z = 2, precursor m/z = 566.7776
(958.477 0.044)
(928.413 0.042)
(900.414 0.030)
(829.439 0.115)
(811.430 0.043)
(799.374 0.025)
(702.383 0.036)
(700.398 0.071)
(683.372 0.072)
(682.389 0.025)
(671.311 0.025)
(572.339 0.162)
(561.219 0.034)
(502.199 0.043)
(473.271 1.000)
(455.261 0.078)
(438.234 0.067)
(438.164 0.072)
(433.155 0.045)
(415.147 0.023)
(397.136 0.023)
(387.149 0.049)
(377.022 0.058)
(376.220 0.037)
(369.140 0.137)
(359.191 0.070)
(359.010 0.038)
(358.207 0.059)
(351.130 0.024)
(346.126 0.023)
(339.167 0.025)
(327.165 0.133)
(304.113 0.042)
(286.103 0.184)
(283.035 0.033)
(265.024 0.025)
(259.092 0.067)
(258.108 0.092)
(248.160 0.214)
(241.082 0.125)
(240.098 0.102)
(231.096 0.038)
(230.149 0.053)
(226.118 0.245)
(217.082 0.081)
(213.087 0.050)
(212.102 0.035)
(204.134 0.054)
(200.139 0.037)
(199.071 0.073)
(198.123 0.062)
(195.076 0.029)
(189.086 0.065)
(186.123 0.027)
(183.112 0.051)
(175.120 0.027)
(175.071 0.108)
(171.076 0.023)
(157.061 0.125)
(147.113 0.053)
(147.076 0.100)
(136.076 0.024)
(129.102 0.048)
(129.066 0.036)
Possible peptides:
#1 SSEEQVPQTK [high]
PTMs: none
Elemental formula: C46H77N13O20
Monoisotopic mass: 1131.5408 Da
Intensity explained: 81%
Protein match: Uncharacterized protein (MGAL_10B092265B, A0A8B6EPN5)
Measured neutral mass: 1131.541 Da
Matched peaks:
mz,ion
129.102,y1-H2O
147.076,a2
147.113,y1
157.061,b2-H2O
175.071,b2
189.086,SE-CO internal
198.123,PQ-CO internal
199.071,SE-H2O internal
217.082,SE internal
226.118,PQ internal
230.149,y2-H2O
231.096,EE-CO internal
240.098,EQ-H2O internal
241.082,EE-H2O internal
248.160,y2
258.108,EQ internal
259.092,EE internal
286.103,b3-H2O
304.113,b3
327.165,PQT internal
346.126,SEE internal
358.207,y3-H2O
359.191,y3-NH3
369.140,EEQ-H2O internal
376.220,y3
387.149,EEQ internal
415.147,b4-H2O
433.155,b4
455.261,y4-H2O
473.271,y4
561.219,b5
572.339,y5
682.389,y6-H2O
683.372,y6-NH3
700.398,y6
811.430,y7-H2O
829.439,y7
958.477,y8

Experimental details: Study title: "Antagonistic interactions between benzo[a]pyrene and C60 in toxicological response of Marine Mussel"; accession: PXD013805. Organism: Mytilus galloprovincialis. Experimental condition: material: digestive gland. Enzyme used for proteolysis: trypsin. The peptides were measured on LTQ Orbitrap Velos.